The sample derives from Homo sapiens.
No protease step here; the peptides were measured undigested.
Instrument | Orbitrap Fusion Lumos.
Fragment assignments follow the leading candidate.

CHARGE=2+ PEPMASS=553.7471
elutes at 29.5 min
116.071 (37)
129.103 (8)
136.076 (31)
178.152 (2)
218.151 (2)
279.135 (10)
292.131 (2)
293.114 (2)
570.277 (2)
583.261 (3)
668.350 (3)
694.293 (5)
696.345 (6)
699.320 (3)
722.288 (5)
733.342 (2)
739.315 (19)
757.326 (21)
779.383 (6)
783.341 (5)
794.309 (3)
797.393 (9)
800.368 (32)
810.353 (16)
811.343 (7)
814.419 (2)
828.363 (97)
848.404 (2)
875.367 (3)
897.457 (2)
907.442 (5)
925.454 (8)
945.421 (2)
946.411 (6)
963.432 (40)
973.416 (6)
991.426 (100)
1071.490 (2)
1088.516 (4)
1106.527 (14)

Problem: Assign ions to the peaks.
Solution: 991.426: b8, 828.363: b7, 963.432: a8, 116.071: y1, 800.368: a7, 136.076: imm. Y, 757.326: b6, 739.315: b6-H2O, 810.353: b7-H2O, 279.135: y2, 811.343: b7-NH3, 973.416: b8-H2O, 848.404: y7

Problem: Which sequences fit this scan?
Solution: EENRNNAYP
How sure: 99%
Probable co-eluting peptide: SSDRHLTQY/2 at m/z 553.76, with 583.261: b5, 696.345: b6, 797.393: b7, 925.454: b8